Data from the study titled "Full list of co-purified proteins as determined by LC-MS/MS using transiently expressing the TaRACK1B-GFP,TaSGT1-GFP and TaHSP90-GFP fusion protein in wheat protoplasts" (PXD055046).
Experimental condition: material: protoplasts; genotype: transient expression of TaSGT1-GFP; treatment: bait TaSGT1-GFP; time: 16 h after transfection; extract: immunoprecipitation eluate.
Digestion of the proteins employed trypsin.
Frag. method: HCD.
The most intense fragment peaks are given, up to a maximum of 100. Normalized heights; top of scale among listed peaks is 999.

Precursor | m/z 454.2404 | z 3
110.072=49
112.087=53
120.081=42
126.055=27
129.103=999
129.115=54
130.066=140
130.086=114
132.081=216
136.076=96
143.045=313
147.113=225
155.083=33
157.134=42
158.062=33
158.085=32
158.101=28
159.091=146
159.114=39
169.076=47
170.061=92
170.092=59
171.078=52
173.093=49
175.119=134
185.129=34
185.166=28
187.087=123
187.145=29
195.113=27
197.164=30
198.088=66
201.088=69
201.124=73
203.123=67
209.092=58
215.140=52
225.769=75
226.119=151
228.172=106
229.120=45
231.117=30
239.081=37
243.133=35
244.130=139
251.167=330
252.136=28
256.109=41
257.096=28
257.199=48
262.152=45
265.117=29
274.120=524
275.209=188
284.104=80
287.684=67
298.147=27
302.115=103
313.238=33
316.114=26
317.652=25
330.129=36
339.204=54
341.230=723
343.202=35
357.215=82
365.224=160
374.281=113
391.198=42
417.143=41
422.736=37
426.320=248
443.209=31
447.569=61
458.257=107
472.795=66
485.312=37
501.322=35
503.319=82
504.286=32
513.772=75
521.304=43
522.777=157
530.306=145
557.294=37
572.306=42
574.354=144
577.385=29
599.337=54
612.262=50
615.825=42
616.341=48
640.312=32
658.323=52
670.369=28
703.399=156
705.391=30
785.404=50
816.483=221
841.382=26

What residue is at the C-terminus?
K = lysine.

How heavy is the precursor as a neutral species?
Multiplying (m/z − 1.00728) by 3 gives a neutral mass of 1359.699 Da.

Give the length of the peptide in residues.
Residues: 11.

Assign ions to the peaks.
147.113: y1; 275.209: y2; 374.281: y3; 503.319: y4; 574.354: y5; 287.684: y5(2+); 703.399: y6; 816.483: y7; 472.795: y8(2+); 530.306: y9(2+); 302.115: b2; 417.143: b3; 658.323: b5; 129.103: y1-H2O; 130.086: y1-NH3; 257.199: y2-H2O; 485.312: y4-H2O; 343.202: y6-H2O(2+); 521.304: y9-H2O(2+); 284.104: b2-H2O; 640.312: b5-H2O; 841.382: b7-NH3; 274.120: a2; 330.129: int EAE; 357.215: int DKL; 159.091: imm. W

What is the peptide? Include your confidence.
DWDKLEAEVKK
Estimated confidence: 0.99
Competing matches: -

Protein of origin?
Protein SGT1 homolog (A0A3B6GRW0), residues 342 to 352 (other genes whose proteins hold it: 9).